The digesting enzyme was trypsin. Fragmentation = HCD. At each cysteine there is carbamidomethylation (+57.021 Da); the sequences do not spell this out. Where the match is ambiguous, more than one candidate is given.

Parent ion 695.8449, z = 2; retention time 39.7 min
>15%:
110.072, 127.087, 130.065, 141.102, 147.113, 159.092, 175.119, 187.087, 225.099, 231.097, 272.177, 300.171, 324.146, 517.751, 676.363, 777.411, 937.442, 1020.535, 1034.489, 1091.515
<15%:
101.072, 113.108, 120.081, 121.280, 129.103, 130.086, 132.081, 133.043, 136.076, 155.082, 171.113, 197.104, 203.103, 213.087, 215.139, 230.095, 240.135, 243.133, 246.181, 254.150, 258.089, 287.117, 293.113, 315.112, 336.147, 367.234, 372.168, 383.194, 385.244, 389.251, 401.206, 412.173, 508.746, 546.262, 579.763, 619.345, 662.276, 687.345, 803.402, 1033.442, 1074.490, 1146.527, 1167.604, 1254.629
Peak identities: [(175.119, "y(1)"), (389.251, "y(3)"), (619.345, "y(5)"), (676.363, "y(6)"), (777.411, "y(7)"), (937.442, "y(8)"), (1034.489, "y(9)"), (517.751, "y(9)++"), (1091.515, "y(10)"), (546.262, "y(10)++"), (300.171, "b(2)"), (508.746, "y(9)-H2O++"), (1074.490, "y(10)-NH3"), (272.177, "a(2)"), (127.087, "GP-CO internal"), (155.082, "GP internal"), (203.103, "TE-CO internal"), (213.087, "TE-H2O internal"), (215.139, "TI internal"), (230.095, "PC-CO internal"), (231.097, "TE internal"), (258.089, "PC internal"), (315.112, "GPC internal"), (133.043, "imm C(cam)"), (159.092, "imm W")]
Suggested sequence: LWGPCTGTETIR (99%)
Mods: only the fixed ones
Molecular formula: C60H95N17O19S
Share of listed intensity explained: 52%
Bond coverage: 8 of 11
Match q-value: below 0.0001
Neutral mass: 1389.675 Da
Order not fixed by the main ion series: L1-W2, T8-E9, T10-I11